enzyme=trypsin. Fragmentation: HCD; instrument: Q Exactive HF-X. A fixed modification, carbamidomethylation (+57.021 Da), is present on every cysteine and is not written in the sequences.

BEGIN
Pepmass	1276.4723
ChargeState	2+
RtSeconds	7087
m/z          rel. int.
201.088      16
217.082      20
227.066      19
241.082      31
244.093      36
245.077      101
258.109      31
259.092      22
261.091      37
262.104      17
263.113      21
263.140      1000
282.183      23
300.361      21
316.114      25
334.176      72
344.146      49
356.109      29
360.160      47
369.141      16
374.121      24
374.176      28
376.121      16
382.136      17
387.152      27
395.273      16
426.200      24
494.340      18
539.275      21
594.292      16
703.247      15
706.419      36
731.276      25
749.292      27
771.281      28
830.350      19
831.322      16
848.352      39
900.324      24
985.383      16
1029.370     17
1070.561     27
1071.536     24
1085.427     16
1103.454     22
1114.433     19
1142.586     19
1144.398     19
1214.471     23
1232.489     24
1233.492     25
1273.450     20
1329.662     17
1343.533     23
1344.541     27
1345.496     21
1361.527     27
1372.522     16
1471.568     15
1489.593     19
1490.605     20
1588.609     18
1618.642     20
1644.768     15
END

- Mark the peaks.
  y2 (263.140), y3 (334.176), b2 (261.091), b3 (374.176), b6 (749.292), b7 (848.352), b6-H2O (731.276), b7-H2O (830.350), b11-H3PO4 (1232.489), b12-H3PO4 (1361.527), b13-H3PO4 (1489.593), b14-H3PO4 (1618.642), internal EA (201.088), internal ED-CO (217.082), internal ED-H2O (227.066), internal EE-H2O (241.082), internal ED (245.077), internal EQ (258.109), internal EE (259.092), internal DEA (316.114), internal EDV (344.146), internal EED-H2O (356.109), internal EEQ-H2O (369.141), internal EED (374.121), internal MED (376.121), internal EEQ (387.152), b11-H3PO4 M+1 (1233.492), b13-H3PO4 M+1 (1490.605)

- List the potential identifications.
  EMLMEDVGS(ph)EEEQEEEDEAPF (very high)

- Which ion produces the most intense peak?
  What appears at m/z 263.140 is y2, namely the last 2 residues (PF), charge 1+.

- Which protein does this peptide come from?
  Nuclear ubiquitous casein and cyclin-dependent kinase substrate 1 (NUCKS1, Q9H1E3), residues 105 to 125.

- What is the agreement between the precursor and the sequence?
  Theory gives m/z 1276.4662; the error is then +4.7 ppm.

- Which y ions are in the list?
  y2 and y3.